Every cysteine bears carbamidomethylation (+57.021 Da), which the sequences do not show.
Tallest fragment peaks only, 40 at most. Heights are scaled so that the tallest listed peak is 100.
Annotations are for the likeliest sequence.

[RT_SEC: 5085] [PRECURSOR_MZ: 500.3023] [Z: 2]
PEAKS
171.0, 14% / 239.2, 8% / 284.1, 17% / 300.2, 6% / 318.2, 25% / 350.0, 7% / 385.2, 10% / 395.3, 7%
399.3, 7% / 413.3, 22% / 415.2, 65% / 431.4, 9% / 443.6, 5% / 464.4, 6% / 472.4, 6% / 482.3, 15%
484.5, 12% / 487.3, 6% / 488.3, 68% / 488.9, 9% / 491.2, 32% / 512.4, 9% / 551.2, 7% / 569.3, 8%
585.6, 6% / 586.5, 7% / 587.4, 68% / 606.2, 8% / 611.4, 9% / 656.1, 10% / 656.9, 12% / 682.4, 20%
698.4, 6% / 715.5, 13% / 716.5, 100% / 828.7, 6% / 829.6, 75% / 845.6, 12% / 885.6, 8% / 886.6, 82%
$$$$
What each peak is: b2 at 171.0, b3 at 284.1, y2-H2O at 300.2, y2 at 318.2, b4-H2O at 395.3, b4 or y3-H2O at 413.3, y7^2+ at 415.2, y3 at 431.4, y4 at 488.3, prec-H2O^2+ at 491.2, b5 at 512.4, b6 at 569.3, y5 at 587.4, b7 at 682.4, y6-H2O at 698.4, y6 at 716.5, y7 at 829.6, b8 at 845.6, y8 at 886.6
Assignment: LGLEVGIYK(+8) (prob. 99%)
Mods: a heavy SILAC label on K9
Calculated mass: 998.5892 Da
Protein match: Molybdopterin molybdenumtransferase (moeA, P65407)
Observed mass: 998.590 Da
Order not fixed by the main ion series: none

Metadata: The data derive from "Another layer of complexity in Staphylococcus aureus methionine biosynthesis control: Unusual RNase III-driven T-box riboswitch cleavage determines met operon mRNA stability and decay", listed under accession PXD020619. Sample from Staphylococcus aureus subsp. aureus str. Newman. Cleaved with trypsin. How were the ions fragmented? By CID. Fragment m/z values are accurate only to about 0.5.